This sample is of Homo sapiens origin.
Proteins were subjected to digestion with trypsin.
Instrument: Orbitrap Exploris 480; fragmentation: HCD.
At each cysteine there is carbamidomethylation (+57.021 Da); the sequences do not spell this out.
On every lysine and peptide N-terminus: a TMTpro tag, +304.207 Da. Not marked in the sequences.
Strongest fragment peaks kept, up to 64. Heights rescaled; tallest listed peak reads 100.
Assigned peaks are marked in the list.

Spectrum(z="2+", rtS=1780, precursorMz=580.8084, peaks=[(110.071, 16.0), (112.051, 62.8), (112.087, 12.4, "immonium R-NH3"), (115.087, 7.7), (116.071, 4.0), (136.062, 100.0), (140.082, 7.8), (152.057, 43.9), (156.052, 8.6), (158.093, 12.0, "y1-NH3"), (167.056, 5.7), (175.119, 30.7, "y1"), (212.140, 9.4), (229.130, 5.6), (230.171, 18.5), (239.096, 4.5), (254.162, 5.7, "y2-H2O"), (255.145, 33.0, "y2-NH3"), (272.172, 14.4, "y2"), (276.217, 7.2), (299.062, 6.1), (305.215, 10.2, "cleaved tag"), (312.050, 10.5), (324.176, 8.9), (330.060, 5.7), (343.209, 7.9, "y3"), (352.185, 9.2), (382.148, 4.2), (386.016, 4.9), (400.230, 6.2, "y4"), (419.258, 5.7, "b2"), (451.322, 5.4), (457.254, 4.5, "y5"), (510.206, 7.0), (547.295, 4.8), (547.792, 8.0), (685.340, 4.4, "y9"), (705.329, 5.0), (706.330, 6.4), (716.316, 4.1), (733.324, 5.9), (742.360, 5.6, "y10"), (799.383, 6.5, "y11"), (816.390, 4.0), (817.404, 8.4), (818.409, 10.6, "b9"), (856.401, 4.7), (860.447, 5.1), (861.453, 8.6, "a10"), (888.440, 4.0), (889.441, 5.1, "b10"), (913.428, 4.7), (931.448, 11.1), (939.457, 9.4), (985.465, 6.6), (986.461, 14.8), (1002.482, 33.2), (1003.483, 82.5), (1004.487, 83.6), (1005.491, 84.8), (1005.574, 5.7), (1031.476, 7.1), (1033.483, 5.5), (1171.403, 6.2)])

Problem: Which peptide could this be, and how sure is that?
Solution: GGGGGGGGGAPR
Confidence: 99%

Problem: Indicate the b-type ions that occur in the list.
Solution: b2, b9 and b10.

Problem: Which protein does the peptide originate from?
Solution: Serine/arginine-rich splicing factor 1 (SRSF1, Q07955), residues 98 to 109.